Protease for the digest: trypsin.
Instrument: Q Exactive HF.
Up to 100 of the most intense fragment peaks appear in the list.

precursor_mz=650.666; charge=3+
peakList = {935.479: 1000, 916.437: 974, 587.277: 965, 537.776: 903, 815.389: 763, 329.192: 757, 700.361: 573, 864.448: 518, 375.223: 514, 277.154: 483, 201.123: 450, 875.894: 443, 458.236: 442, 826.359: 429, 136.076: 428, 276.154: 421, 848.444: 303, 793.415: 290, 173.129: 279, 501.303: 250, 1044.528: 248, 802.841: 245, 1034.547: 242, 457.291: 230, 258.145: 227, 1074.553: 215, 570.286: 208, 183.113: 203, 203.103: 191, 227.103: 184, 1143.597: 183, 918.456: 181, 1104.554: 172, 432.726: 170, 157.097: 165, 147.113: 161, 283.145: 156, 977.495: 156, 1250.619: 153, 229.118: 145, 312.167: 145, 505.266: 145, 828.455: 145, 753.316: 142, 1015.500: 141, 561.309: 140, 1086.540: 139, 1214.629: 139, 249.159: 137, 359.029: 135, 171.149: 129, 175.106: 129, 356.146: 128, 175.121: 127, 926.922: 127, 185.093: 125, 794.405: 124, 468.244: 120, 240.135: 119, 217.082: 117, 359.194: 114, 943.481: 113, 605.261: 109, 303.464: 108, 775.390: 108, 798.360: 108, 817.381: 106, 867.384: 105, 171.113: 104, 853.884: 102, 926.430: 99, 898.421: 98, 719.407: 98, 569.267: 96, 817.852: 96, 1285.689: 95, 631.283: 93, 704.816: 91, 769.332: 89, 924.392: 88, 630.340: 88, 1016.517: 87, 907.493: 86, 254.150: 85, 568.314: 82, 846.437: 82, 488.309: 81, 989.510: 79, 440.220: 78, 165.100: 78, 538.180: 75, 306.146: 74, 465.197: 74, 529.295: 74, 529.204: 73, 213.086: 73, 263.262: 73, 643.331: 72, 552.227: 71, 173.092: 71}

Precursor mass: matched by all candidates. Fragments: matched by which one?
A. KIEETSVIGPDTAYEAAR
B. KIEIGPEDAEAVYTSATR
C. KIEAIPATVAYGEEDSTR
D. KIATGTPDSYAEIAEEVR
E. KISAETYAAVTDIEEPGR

The answer is E. b and y ions with a match: 1 for A, 1 for B, 2 for C, 1 for D and 19 for E.

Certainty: 0.99
Peak annotations:
| m/z | ion |
|---|---|
| 136.08 | Imm-Y |
| 165.10 | y3^2+ |
| 171.11 | int(AV) |
| 173.13 | int(IS-CO) |
| 175.12 | y1 |
| 183.11 | int(IS-H2O) |
| 201.12 | int(IS) |
| 217.08 | int(TD) |
| 227.10 | int(EP) |
| 229.12 | int(DI) |
| 306.15 | int(YAA) |
| 312.17 | y3-NH3 |
| 329.19 | y3 |
| 356.15 | int(EEP) |
| 432.73 | b8^2+ |
| 440.22 | y4-H2O |
| 458.24 | y4 |
| 465.20 | int(AETY) |
| 468.24 | b9^2+ |
| 501.30 | a5 |
| 529.30 | b5 |
| 569.27 | y5-H2O |
| 570.29 | y11-H2O^2+ |
| 587.28 | y5 |
| 630.34 | b6 |
| 700.36 | y6 |
| 775.39 | b7-H2O |
| 793.42 | b7 |
| 798.36 | y7-NH3 |
| 815.39 | y7 |
| 846.44 | b8-H2O |
| 864.45 | b8 |
| 898.42 | y8-H2O |
| 916.44 | y8 |
| 918.46 | b9-NH3 |
| 935.48 | b9 |
| 1015.50 | y9 |
| 1034.55 | b10 |
| 1086.54 | y10 |
| 1250.62 | b12 |